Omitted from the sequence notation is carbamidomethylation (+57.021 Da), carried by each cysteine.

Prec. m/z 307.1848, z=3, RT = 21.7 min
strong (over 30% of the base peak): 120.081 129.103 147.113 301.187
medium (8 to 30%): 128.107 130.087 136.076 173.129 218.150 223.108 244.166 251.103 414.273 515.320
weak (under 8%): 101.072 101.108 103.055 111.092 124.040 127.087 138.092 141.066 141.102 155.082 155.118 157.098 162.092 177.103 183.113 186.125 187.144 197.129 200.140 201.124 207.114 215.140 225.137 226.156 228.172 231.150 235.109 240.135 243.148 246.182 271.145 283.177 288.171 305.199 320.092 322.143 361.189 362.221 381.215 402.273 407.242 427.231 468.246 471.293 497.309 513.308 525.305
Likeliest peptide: GKGFQGVVK
Assignment confidence: 0.99
Elemental formula: C42H70N12O11
Precursor error: +4.2 ppm
Intensity explained: 44%
Observed mass: 918.533 Da
Residues whose order the peaks leave open: G1-K2, F4-Q5
Assignments:
147.11	y1
246.18	y2
173.13	y3²⁺
402.27	y4
186.13	b2
243.15	b3
129.10	y1-H2O
130.09	y1-NH3
228.17	y2-H2O
513.31	y5-NH3
225.14	b3-H2O
101.07	imm(Q)
101.11	imm(K)
120.08	imm(F)

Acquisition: The digestion used trypsin. Spectra from Q Exactive.